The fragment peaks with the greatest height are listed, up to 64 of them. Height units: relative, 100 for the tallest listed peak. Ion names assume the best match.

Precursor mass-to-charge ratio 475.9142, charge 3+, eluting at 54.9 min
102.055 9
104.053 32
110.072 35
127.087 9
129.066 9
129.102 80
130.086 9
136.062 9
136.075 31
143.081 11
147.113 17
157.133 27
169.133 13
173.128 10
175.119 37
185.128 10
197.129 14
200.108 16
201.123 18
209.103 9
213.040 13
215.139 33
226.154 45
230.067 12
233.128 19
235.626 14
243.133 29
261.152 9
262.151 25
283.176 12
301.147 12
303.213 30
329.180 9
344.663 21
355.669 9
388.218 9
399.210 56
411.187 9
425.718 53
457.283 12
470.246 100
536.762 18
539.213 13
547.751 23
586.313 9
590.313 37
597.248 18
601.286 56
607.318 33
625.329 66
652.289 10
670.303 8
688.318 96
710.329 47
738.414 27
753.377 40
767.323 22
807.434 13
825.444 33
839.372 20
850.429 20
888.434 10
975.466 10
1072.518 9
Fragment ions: imm. M = 104.053 | imm. H = 110.072 | b2 = 129.066 | internal SL-28 = 173.128 | y1 = 175.119 | y3^2 = 200.108 | internal SL = 201.123 | internal AH = 209.103 | internal PK = 226.154 | y4^2 = 235.626 | y2 = 262.151 | internal GPK = 283.176 | y5^2 = 301.147 | y6^2 = 344.663 | y3 = 399.210 | y4 = 470.246 | y10^2 = 536.762 | y5 = 601.286 | b7-18 = 607.318 | b7 = 625.329 | y6-18 = 670.303 | y6 = 688.318 | b8 = 738.414 | b9-18 = 807.434 | b9 = 825.444 | y8 = 888.434 | y9 = 975.466 | y10 = 1072.518
Leading candidate: AGPKPSSLSMAHSR (99%)
Modifications: none
Chemical formula: C59H100N20O19S
Error: +0.9 ppm
Share of listed intensity explained: 53%
Bond coverage: 11 of 13
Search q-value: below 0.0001
Measured neutral mass: 1424.721 Da

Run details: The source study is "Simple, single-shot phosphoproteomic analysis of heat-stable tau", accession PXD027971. The study covers Macaca mulatta and Rattus norvegicus. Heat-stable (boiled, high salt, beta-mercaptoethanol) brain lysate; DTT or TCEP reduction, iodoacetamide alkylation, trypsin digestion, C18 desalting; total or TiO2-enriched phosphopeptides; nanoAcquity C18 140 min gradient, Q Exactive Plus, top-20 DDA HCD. Recorded for this sample: material: dorsolateral prefrontal cortex; time: 25.3 years of age; age group: aged; extract: heat-stable fraction, total lysate (unenriched). Digestion protease: trypsin.